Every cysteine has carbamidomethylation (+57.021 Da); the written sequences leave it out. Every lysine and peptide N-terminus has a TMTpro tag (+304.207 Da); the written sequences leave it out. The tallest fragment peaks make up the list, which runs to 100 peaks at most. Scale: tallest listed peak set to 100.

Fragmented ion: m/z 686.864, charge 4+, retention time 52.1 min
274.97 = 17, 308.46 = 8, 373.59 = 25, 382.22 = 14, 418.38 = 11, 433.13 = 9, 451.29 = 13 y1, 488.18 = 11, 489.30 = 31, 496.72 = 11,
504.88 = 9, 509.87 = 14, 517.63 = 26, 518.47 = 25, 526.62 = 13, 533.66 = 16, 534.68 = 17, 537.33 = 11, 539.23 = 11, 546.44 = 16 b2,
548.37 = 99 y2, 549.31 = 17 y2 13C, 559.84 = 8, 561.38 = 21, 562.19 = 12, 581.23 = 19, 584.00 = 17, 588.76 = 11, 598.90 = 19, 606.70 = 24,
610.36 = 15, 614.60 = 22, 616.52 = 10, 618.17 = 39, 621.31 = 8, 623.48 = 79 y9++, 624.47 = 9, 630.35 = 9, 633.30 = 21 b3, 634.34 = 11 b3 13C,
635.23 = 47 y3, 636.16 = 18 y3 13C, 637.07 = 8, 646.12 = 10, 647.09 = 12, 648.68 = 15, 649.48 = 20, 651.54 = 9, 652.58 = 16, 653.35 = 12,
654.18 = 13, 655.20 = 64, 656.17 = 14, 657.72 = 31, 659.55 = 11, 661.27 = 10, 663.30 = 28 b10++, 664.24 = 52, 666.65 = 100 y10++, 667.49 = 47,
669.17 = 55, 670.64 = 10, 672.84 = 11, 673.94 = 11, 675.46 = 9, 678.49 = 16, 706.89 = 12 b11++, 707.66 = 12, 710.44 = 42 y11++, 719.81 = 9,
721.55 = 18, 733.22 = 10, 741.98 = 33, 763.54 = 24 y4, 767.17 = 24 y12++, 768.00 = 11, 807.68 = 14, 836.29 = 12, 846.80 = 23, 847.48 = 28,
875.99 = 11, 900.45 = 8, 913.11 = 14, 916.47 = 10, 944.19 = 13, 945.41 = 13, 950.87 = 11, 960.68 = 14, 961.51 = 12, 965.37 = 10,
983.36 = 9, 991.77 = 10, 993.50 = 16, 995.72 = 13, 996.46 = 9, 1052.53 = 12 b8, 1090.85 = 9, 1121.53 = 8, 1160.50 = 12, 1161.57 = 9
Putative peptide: QISSSSTGCLSSPNATVQSPK, confident, 99%
Mods: only the fixed ones
Chemical formula: C102[13C]14H196N28[15N]4O41S
Protein: Influenza virus NS1A-binding protein (IVNS1ABP, Q9Y6Y0)
Position in protein: 266-286
Measured neutral mass: 2743.427 Da
Residues the ladder does not order: Q1-I2, S4-G8, P13-V17

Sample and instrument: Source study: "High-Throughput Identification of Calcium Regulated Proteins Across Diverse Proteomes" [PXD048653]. The sample was sourced from Homo sapiens. The sample: strain: HEK293T; material: cell lysate, soluble fraction after heating; treatment: thermal gradient 42-62 °C (PISA); fraction: 3. Digestion enzyme: trypsin. Acquisition: CID on Orbitrap Eclipse. Low-resolution MS/MS; allow 0.5 m/z on fragment masses.